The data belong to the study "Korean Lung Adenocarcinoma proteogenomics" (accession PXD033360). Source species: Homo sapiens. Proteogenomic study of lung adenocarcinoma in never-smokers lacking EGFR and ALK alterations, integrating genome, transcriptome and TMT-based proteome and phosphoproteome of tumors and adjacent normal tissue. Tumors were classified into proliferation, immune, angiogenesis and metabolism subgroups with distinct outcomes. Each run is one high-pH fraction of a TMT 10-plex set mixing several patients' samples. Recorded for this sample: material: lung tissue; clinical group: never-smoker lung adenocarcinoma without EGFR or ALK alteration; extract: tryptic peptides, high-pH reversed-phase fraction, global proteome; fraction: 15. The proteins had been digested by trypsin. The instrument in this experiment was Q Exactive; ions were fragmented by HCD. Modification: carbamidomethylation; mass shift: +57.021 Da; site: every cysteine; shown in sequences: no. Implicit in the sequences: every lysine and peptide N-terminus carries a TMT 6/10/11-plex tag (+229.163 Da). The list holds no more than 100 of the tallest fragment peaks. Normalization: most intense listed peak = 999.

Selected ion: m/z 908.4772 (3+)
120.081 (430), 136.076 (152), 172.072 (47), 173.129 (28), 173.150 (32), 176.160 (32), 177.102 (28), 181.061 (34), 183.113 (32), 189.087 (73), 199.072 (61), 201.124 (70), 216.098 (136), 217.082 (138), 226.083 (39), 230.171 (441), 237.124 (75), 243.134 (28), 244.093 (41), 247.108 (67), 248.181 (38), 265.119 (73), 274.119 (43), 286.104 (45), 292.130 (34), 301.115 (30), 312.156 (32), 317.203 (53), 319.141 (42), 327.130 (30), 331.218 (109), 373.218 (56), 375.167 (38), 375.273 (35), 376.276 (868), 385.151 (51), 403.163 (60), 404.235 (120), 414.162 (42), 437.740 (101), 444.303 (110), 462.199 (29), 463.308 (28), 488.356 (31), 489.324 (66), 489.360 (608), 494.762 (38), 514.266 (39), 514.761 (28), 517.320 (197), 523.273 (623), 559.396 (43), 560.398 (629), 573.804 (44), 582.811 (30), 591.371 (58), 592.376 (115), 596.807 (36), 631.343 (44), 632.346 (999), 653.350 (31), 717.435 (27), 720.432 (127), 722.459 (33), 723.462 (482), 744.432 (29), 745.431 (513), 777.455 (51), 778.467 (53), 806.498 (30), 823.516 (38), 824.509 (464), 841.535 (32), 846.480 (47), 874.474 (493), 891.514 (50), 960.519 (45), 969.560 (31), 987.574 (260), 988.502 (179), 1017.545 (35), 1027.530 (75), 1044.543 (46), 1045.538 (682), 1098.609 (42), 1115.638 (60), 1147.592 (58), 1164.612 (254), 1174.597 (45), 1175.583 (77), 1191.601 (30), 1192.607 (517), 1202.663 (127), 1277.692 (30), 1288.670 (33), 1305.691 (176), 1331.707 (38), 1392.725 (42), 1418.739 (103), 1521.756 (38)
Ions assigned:
| m/z | ion |
|---|---|
| 120.081 | imm(F) |
| 136.076 | imm(Y) |
| 172.072 | int NG |
| 173.129 | int SI-CO |
| 183.113 | int SI-H2O |
| 189.087 | int SE-CO |
| 199.072 | int SE-H2O |
| 201.124 | int SI |
| 216.098 | int SQ |
| 217.082 | int SE |
| 226.083 | int EN-H2O |
| 230.171 | whole tag |
| 237.124 | int YT-CO |
| 243.134 | int IE |
| 244.093 | int EN |
| 247.108 | int YT-H2O |
| 265.119 | int YT |
| 292.130 | int QY |
| 301.115 | int ENG |
| 317.203 | b1 |
| 319.141 | int NGF |
| 376.276 | y1 |
| 404.235 | b2 |
| 489.324 | a3 |
| 489.360 | y2 |
| 517.320 | b3 |
| 560.398 | y3 |
| 632.346 | b4 |
| 717.435 | a5 |
| 723.462 | y4 |
| 745.431 | b5 |
| 806.498 | y5-H2O |
| 824.509 | y5 |
| 846.480 | a6 |
| 874.474 | b6 |
| 969.560 | y6-H2O |
| 987.574 | y6 |
| 1017.545 | a8 |
| 1027.530 | b8-H2O |
| 1045.538 | b8 |
| 1098.609 | y7-NH3 |
| 1115.638 | y7 |
| 1164.612 | a9 |
| 1174.597 | b9-H2O |
| 1175.583 | b9-NH3 |
| 1192.607 | b9 |
| 1202.663 | y8 |
| 1277.692 | a10 |
| 1288.670 | b10-NH3 |
| 1305.691 | b10 |
| 1331.707 | y9 |
| 1392.725 | b11 |
| 1418.739 | y10 |
| 1521.756 | b12 |
Proposed sequence: SSIDIENGFISESQYTYALK (prob. 0.99)
Modifications: only the fixed ones | Theoretical neutral mass: 2722.4107 Da | Precursor mass error: -0.3 ppm | Intensity explained: 78% | Backbone bonds with an ion: 18 of 19 | Protein match: Complement factor H (CFH, P08603) | Neutral mass: 2722.410 Da | Stretches of unproven order: N7-G8